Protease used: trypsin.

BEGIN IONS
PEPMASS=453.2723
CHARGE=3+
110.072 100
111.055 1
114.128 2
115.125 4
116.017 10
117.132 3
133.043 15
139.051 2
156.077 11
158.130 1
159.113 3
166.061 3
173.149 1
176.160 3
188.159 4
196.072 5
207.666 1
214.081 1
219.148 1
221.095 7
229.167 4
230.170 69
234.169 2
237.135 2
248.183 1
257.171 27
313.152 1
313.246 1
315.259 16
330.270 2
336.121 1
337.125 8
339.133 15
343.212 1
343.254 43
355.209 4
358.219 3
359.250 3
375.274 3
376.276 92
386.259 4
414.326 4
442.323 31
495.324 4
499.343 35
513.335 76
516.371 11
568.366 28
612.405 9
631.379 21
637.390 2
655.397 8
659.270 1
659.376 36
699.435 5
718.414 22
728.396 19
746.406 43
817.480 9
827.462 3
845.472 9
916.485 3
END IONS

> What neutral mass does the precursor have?
1356.795 Da = 3 × (m/z − 1.00728).

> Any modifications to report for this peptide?
Yes, this peptide has a TMT 6/10/11-plex tag on the N-terminus, carbamidomethylation on C4 and a TMT 6/10/11-plex tag on K8.

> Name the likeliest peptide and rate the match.
(tmt)-IVGC(cam)SVHK(tmt)
Confidence: 99%
Close rivals: n/a

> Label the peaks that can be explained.
imm. H: 110.072
imm. C(cam): 133.043
tag ion: 230.170
internal VH: 237.135
y2^2: 257.171
a1: 315.259
b1: 343.254
y1-NH3: 359.250
y1: 376.276
a2: 414.326
b2: 442.323
y2-H2O: 495.324
b3: 499.343
y2: 513.335
y3: 612.405
a4: 631.379
b4: 659.376
y4: 699.435
a5: 718.414
b5-H2O: 728.396
b5: 746.406
a6: 817.480
b6-H2O: 827.462
b6: 845.472
y6: 916.485

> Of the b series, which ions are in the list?
b1, b2, b3, b4, b5 and b6.

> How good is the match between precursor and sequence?
Calculated m/z 453.2724 implies an error of -0.2 ppm.

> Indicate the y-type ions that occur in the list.
y1, y2, y3, y4 and y6.